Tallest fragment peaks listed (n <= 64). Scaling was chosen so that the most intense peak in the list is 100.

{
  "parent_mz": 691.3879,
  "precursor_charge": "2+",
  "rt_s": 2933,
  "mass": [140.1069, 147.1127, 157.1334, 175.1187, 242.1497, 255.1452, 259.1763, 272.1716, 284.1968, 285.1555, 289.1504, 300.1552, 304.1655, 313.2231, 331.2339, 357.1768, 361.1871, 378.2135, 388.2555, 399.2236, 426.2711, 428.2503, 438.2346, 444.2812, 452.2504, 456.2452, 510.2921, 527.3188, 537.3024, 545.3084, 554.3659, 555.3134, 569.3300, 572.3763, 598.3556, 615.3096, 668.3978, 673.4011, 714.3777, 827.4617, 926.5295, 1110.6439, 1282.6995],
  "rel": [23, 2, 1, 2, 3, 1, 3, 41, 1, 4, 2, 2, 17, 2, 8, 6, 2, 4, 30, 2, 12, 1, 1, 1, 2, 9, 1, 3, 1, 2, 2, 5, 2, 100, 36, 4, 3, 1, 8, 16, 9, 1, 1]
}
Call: VGDK[+56.0262]VIVEVDPR
Conf.: 90%
Runners-up: none in contention
Chemical formula: C61H104N16O20
Calculated monoisotopic mass: 1380.7613 Da
Backbone bonds with an ion: 8 of 11
Observed mass: 1380.761 Da
Order not fixed by the main ion series: G2-D3, E8-D10
Peak labels: y2 at 272.17, y7 at 827.46, y8 at 926.53, b4 at 456.25, y6 at 714.38, int(GDK[+56.0262]) at 357.18, b5 at 555.31, y5 at 615.31, b6 at 668.40, a5 at 527.32, y1 at 175.12, int(DK[+56.0262]V) at 399.22, y2-17 at 255.15, a4 at 428.25, y11 at 1282.70, b5-18 at 537.30, b4-18 at 438.23, y9 at 1110.64

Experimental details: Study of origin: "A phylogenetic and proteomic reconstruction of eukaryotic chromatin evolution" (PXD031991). Sample details: organism: Acanthamoeba castellanii; extract: acid-extracted histones. Peptides were generated by digestion with trypsin. MS2 spectra: HCD, acquired on Orbitrap Fusion Lumos.